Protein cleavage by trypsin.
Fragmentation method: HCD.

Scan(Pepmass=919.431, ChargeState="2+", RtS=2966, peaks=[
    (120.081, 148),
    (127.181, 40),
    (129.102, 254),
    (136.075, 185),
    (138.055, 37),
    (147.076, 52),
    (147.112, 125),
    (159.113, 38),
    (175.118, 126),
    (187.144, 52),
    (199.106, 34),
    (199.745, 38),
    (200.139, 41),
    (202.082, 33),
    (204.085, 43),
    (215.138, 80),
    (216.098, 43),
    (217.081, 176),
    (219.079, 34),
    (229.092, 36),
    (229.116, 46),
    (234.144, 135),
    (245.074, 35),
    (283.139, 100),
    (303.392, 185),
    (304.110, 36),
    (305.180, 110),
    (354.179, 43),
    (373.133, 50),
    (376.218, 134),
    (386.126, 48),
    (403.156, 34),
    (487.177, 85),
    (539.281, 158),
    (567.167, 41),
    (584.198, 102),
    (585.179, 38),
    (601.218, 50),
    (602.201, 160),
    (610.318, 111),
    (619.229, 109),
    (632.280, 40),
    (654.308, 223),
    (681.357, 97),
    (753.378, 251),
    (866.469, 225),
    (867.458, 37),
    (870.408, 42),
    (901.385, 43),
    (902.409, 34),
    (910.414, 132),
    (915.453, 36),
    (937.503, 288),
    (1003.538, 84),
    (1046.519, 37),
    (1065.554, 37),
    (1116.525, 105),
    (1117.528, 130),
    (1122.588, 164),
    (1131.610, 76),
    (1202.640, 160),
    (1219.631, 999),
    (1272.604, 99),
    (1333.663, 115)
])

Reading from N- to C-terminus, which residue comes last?
Lysine, symbol K.

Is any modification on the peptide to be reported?
No reportable modification.

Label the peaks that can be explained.
y1 +K at 147.112, y2 +S at 234.144, y3 +A at 305.180, y4 +A at 376.218, y5 +Y at 539.281, y6 +D at 654.308, y7 +V at 753.378, y9 +AI at 937.503, y10 +Q at 1065.554, y12 +PG at 1219.631, y12^2+ at 610.318, y13 +N at 1333.663, b2 +SE at 217.081, b3 +S at 304.110, b6 +SNN at 619.229, y1-H2O at 129.102, b4-H2O at 373.133, b5-H2O at 487.177, b6-H2O at 601.218, b6-NH3 at 602.201, internal SN at 202.082, internal NN at 229.092, internal PGQ at 283.139, internal PGQA at 354.179, internal SSNN at 403.156, immonium Y at 136.075

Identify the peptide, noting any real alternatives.
SESSNNPGQAIVDYAASK [confident, 99%]

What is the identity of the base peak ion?
The ion observed at m/z 1219.631 is y12. It represents the last 12 residues (PGQAIVDYAASK), charge 1+.

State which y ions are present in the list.
y1, y2, y3, y4, y5, y6, y7, y9, y10, y12 and y13.

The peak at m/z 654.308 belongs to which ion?
The peak at m/z 654.308 belongs to y6, i.e. the last 6 residues (DYAASK), charge 1+.

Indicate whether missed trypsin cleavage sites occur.
No.